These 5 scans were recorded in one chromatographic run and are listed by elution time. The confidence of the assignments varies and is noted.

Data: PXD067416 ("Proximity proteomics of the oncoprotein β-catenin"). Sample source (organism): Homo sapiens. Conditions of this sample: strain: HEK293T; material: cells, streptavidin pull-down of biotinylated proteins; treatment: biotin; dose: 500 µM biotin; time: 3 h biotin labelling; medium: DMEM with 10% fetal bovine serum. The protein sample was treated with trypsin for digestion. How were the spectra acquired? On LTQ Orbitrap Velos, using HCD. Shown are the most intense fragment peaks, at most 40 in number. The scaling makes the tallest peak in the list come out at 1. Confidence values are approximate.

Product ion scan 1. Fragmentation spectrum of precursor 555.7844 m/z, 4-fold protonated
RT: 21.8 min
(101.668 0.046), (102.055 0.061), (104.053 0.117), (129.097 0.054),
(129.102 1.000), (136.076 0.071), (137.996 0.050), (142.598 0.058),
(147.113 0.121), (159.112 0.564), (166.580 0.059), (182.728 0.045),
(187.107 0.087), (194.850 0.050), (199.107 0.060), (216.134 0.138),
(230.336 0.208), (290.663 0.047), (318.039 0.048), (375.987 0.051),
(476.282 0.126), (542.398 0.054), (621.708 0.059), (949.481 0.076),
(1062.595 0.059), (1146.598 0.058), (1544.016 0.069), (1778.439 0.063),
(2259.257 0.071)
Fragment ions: no assignments
Sequence: no confident match

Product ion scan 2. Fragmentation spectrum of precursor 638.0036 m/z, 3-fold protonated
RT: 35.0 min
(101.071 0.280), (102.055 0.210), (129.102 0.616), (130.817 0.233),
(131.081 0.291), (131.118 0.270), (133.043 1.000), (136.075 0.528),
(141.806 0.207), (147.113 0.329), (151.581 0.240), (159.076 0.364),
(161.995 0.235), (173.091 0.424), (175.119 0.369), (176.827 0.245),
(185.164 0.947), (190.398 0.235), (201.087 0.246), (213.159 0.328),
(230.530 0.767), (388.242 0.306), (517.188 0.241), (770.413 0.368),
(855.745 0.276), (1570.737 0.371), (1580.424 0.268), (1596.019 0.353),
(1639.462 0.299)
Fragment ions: no assignments
Sequence: no reliable match

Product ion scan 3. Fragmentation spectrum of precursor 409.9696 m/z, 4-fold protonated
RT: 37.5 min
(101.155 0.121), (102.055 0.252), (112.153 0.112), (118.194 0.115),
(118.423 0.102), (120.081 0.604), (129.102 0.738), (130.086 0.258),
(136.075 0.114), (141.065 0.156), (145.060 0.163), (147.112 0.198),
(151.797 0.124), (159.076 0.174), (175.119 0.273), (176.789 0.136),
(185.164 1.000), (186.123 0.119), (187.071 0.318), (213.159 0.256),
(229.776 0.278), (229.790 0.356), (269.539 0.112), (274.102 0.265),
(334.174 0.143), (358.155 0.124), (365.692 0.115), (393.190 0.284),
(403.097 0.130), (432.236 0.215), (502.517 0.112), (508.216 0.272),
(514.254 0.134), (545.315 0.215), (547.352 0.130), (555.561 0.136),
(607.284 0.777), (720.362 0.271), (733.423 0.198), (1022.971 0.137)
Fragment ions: no assignments
Sequence: no confident match

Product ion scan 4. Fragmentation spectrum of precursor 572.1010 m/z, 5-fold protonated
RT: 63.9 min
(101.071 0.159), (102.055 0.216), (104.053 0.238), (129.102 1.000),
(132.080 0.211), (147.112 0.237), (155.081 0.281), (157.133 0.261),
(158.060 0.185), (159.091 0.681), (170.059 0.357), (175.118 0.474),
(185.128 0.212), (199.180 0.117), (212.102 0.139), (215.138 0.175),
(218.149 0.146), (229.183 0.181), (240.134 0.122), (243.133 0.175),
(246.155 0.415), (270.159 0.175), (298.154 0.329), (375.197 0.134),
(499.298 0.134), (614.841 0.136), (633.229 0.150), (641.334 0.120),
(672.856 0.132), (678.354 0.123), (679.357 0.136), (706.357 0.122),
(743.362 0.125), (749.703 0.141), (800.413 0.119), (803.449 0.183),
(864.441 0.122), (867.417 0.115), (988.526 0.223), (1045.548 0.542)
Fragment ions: no assignments
Sequence: none found

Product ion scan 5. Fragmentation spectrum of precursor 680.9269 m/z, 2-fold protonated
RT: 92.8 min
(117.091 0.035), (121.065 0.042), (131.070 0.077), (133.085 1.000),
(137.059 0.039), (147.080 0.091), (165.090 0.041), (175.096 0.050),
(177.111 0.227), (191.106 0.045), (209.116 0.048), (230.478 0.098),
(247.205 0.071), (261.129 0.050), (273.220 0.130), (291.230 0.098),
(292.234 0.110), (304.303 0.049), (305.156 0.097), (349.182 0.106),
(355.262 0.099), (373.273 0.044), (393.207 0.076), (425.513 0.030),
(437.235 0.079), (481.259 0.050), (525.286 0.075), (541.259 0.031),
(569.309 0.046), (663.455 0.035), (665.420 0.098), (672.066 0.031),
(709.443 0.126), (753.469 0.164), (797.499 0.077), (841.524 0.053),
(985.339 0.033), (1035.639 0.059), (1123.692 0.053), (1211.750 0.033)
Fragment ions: no assignments
Sequence: no peptide assigned